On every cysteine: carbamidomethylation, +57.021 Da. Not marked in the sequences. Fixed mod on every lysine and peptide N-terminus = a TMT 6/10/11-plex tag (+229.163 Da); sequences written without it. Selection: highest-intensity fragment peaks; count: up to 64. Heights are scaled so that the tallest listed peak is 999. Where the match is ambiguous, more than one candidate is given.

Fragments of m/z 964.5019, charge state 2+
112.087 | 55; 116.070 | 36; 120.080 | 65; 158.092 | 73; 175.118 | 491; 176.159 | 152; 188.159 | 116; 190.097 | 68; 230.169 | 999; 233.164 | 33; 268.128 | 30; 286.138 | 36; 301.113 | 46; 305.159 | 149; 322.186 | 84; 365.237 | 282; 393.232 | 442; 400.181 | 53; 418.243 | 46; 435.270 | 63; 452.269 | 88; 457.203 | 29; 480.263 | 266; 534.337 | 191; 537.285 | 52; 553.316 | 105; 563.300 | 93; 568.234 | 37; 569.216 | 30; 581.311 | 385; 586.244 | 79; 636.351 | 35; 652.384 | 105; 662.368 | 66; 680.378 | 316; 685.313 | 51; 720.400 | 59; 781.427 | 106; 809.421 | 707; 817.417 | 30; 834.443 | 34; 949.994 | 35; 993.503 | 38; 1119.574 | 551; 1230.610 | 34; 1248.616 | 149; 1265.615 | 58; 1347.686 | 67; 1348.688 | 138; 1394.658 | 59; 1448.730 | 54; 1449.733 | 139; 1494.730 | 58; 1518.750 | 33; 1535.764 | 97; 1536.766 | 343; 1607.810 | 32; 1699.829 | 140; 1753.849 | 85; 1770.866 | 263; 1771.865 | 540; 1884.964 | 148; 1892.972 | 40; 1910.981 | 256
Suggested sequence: YSTVEPSTNGEVIFR
ID confidence: 99%
Error: +0.1 ppm | Cleavages seen: 13 of 14 | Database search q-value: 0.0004 | Protein match: Laminin subunit beta-1 (NEMVEDRAFT_v1g187372, A7S9X8) | Residues: 180-194 | Residues the ladder does not order: P6-S7
Fragment annotation:
112.087 | 55 R-NH3 immonium; 116.070 | 36 ?; 120.080 | 65 F immonium; 158.092 | 73 y1-NH3; 175.118 | 491 y1; 176.159 | 152 ?; 188.159 | 116 ?; 190.097 | 68 ?; 230.169 | 999 whole tag; 233.164 | 33 ?; 268.128 | 30 int PST-H2O; 286.138 | 36 int PST; 301.113 | 46 int NGE; 305.159 | 149 y2-NH3; 322.186 | 84 y2; 365.237 | 282 a1; 393.232 | 442 b1; 400.181 | 53 int PSTN; 418.243 | 46 y3-NH3; 435.270 | 63 y3; 452.269 | 88 a2; 457.203 | 29 int PSTNG; 480.263 | 266 b2; 534.337 | 191 y4; 537.285 | 52 ?; 553.316 | 105 a3; 563.300 | 93 b3-H2O; 568.234 | 37 ?; 569.216 | 30 ?; 581.311 | 385 b3; 586.244 | 79 int PSTNGE; 636.351 | 35 ?; 652.384 | 105 a4; 662.368 | 66 b4-H2O; 680.378 | 316 b4; 685.313 | 51 ?; 720.400 | 59 y6; 781.427 | 106 a5; 809.421 | 707 b5; 817.417 | 30 y7-NH3; 834.443 | 34 y7; 949.994 | 35 ?; 993.503 | 38 b7; 1119.574 | 551 y10; 1230.610 | 34 y11-H2O; 1248.616 | 149 y11; 1265.615 | 58 b10; 1347.686 | 67 y12; 1348.688 | 138 ?; 1394.658 | 59 b11; 1448.730 | 54 y13; 1449.733 | 139 ?; 1494.730 | 58 ?; 1518.750 | 33 y14-NH3; 1535.764 | 97 y14; 1536.766 | 343 ?; 1607.810 | 32 ?; 1699.829 | 140 ?; 1753.849 | 85 ?; 1770.866 | 263 ?; 1771.865 | 540 ?; 1884.964 | 148 ?; 1892.972 | 40 ?; 1910.981 | 256 ?

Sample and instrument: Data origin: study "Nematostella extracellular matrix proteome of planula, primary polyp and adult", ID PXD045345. Sampled organism(s): Nematostella vectensis. Sample details: material: decellularized mesoglea (extracellular matrix). The enzyme used for digestion was trypsin. The instrument was Q Exactive.